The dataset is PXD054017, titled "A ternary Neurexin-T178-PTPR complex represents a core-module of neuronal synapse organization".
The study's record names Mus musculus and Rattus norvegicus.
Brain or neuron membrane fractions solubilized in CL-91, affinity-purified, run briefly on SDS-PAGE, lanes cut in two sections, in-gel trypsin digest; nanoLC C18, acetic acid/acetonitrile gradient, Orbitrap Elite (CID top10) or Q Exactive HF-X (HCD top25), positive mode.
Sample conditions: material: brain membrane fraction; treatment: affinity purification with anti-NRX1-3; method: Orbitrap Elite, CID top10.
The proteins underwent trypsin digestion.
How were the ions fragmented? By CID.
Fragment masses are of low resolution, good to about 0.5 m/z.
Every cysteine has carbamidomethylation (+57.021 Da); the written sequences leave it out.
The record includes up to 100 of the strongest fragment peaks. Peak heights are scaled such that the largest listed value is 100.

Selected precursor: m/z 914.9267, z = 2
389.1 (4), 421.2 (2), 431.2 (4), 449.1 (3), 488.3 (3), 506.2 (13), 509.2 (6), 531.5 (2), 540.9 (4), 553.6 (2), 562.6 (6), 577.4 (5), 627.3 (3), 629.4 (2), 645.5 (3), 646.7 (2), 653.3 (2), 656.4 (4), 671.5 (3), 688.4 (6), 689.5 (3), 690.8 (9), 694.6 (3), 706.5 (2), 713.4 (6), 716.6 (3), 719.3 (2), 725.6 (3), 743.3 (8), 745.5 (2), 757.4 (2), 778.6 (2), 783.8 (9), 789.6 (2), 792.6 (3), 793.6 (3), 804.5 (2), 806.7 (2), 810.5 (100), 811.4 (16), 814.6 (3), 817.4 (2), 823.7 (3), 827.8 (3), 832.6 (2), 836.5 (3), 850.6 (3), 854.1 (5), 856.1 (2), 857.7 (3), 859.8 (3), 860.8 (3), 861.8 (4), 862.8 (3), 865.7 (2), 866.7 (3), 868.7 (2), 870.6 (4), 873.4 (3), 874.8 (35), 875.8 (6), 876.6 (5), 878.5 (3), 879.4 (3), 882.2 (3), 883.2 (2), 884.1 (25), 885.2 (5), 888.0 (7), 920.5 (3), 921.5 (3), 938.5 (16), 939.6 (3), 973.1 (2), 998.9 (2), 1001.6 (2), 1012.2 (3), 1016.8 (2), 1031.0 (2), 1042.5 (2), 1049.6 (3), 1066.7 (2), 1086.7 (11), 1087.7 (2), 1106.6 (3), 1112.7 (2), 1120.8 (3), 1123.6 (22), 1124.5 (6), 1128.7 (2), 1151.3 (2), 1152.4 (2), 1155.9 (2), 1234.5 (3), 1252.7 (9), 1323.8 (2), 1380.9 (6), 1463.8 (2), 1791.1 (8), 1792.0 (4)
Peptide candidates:
  (fo)-FSWGAEGQKPGFGYGGR (60%)
  FS(fo)WGAEGQKPGFGYGGR (25%)
Marked peaks for the first candidate: a3 at 421.2 | b3-H2O at 431.2 | b4-H2O at 488.3 | b4 at 506.2 | y5 at 509.2 | b5 at 577.4 | y6 at 656.4 | b6-H2O at 688.4 | b6-H2O isotope at 689.5 | y14²⁺ at 690.8 | y7 at 713.4 | y15²⁺ at 783.8 | y8 at 810.5 | y8 isotope at 811.4 | b8-H2O at 873.4 | y9-H2O at 920.5 | y9-NH3 at 921.5 | y9 at 938.5 | y9 isotope at 939.6 | y10-NH3 at 1049.6 | y11-NH3 at 1106.6 | y11 at 1123.6 | y11 isotope at 1124.5 | y12 at 1252.7